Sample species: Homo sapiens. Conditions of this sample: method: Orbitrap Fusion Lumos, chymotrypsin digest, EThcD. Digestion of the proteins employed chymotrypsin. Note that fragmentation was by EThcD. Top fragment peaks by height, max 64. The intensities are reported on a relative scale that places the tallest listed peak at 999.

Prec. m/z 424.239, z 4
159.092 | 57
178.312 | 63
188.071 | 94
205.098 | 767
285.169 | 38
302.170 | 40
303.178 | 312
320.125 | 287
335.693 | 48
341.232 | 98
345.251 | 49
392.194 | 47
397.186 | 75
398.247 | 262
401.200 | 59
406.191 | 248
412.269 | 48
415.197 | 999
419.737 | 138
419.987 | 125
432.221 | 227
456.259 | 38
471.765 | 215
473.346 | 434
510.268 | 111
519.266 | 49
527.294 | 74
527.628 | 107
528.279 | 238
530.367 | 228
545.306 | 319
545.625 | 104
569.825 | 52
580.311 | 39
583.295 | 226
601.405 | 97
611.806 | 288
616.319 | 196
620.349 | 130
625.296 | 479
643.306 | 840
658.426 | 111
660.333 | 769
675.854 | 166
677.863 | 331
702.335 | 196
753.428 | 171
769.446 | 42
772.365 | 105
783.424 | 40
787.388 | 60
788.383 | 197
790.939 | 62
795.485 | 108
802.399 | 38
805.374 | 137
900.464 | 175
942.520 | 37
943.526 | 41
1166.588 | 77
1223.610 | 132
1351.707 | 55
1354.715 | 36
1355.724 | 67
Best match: LTIKGAGHM[+15.9949]VPTDKPL (very strong)
Mods: oxidation on M9; Chemical formula: C75H128N20O22S; Calculated monoisotopic mass: 1692.9233 Da; Explained intensity: 36%; Backbone bonds with an ion: 12 of 15; Observed mass: 1692.927 Da; Residues whose order the peaks leave open: L1-I3, K14-P15
Peaks accounted for: 335.69 (y6²⁺) | 769.45 (y7) | 341.23 (z3) | 456.26 (z4) | 753.43 (z7) | 900.46 (z8) | 519.27 (z9²⁺) | 583.30 (z11²⁺) | 611.81 (z12²⁺) | 675.85 (z13²⁺) | 345.25 (c3) | 473.35 (c4) | 530.37 (c5) | 601.41 (c6) | 658.43 (c7) | 795.49 (c8) | 398.25 (c8²⁺) | 942.52 (c9) | 471.77 (c9²⁺) | 569.83 (c11²⁺) | 620.35 (c12²⁺) | 1354.72 (c13) | 677.86 (c13²⁺) | 527.29 (c15³⁺) | 1166.59 (z11+H) | 1223.61 (z12+H) | 1351.71 (z13+H) | 419.74 (parent-H2O⁴⁺) | 419.99 (parent-H2O⁴⁺ M+1) | 527.63 (c15³⁺ M+1) | 943.53 (c9 M+1)